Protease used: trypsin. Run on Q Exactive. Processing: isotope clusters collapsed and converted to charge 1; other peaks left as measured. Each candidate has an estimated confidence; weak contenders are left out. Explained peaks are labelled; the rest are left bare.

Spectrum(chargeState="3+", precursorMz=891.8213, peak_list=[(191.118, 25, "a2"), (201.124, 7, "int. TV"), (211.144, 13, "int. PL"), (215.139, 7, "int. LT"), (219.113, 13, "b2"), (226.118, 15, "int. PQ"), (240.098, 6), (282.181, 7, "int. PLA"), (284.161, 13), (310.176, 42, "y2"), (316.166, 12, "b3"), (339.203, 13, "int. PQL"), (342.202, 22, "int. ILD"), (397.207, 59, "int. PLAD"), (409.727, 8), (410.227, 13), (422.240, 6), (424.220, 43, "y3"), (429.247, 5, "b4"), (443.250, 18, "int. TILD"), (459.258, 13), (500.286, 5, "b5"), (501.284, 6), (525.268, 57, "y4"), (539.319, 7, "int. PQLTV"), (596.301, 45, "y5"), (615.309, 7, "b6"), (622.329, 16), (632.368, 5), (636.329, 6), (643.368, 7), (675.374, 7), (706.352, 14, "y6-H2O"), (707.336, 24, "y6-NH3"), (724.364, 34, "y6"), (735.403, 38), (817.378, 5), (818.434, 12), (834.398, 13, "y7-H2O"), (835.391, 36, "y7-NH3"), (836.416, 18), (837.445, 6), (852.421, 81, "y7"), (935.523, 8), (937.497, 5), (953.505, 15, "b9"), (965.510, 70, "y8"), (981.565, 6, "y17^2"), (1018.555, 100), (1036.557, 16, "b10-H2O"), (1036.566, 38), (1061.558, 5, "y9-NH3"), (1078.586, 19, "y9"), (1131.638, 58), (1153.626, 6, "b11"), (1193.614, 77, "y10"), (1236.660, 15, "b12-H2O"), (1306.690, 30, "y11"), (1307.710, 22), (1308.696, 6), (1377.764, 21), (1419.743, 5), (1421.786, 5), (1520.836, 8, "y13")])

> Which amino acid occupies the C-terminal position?
Lysine, K.

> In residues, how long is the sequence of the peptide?
It has 24 residues.

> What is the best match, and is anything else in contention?
AFPLADPQLTVTILDLIQQATNYK
Conf.: confident, 99%

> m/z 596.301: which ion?
The peak at m/z 596.301 is the ion y5, which here means the last 5 residues (ATNYK), charge 1+.

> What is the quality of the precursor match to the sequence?
The theoretical value, m/z 891.8214, yields a relative error of -0.2 ppm.

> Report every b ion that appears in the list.
b2, b3, b4, b5, b6, b9 and b11.

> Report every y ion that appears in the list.
y2, y3, y4, y5, y6, y7, y8, y9, y10, y11, y13 and y17.